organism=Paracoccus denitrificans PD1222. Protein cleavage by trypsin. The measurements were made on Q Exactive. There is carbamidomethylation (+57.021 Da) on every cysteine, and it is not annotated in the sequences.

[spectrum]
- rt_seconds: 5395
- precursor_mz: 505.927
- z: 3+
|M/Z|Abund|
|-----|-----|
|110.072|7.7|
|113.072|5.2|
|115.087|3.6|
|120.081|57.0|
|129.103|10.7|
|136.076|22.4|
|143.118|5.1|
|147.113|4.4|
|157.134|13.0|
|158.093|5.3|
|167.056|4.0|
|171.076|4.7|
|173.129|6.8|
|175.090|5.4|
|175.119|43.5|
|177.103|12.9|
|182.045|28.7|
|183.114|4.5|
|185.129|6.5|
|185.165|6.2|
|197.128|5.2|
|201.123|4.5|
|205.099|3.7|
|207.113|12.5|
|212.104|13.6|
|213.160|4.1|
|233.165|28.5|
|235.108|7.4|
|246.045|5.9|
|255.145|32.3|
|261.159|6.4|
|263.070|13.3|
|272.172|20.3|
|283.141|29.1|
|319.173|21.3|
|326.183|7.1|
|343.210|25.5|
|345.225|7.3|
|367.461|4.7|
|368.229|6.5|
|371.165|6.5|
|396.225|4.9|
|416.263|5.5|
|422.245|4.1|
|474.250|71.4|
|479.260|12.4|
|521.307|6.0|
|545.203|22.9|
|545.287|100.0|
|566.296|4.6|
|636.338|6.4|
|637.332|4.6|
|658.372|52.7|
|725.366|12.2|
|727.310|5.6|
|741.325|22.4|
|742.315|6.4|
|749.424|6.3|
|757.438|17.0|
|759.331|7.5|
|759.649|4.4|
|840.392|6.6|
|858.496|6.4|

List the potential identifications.
- DM(+15.99)PNALTVIAMAPR (confidence 99%)

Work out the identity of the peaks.
157.13: int(AL-28)
158.09: y1-17
173.13: int(TV-28)
175.12: y1
183.11: int(TV-18)
185.13: int(AL)
185.17: int(VI-28)
201.12: int(TV)
212.10: int(PN)
213.16: int(VI)
255.15: y2-17
263.07: b2
272.17: y2
283.14: int(PNA)
326.18: y3-17
343.21: y3
396.23: int(PNAL)
474.25: y4
545.20: b5
545.29: y5
658.37: y6
741.33: b7-18
742.32: b7-17
757.44: y7
759.33: b7
840.39: b8-18
858.50: y8

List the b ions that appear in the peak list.
b2, b5 and b7.